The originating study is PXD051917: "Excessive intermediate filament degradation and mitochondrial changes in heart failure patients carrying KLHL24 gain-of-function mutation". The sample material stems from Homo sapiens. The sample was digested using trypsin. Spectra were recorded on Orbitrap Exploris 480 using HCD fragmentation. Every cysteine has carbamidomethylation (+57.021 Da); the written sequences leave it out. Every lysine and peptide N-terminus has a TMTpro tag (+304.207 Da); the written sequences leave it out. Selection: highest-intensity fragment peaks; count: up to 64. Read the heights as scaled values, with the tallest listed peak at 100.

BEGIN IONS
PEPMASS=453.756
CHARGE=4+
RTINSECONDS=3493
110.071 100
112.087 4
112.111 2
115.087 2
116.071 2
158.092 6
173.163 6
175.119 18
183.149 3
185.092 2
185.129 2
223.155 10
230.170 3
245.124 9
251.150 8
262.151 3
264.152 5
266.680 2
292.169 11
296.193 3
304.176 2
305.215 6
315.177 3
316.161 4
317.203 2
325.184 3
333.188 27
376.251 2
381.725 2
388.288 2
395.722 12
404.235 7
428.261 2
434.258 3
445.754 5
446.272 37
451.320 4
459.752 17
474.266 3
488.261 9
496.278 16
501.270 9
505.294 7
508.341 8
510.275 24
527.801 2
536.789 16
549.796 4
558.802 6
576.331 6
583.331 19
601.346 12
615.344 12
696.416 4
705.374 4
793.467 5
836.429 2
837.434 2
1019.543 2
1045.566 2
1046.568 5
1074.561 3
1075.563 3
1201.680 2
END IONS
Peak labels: imm H (110.071), imm R-17 (112.087), y1-17 (158.092), y1 (175.119), internal IA (185.129), internal LH-28 (223.155), y2-17 (245.124), internal LH (251.150), y2 (262.151), b2^2 (266.680), y5^2 (292.169), intact tag (305.215), y3-18 (315.177), y3-17 (316.161), y3 (333.188), b1 (376.251), b4^2 (395.722), y4-18 (428.261), y4 (446.272), b5^2 (459.752), b6-18^2 (501.270), b6^2 (510.275), b7-18^2 (549.796), b7^2 (558.802), y5 (583.331), b8^2 (615.344), y6 (696.416), y7 (793.467), b6 (1019.543)
Proposed peptides:
1. AREEQTPLHIASR (0.99)
Share of listed intensity explained: 70%; Bond coverage: 11 of 12; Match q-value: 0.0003; From protein: Ankyrin-2 (ANK2, Q01484); Location: 494-506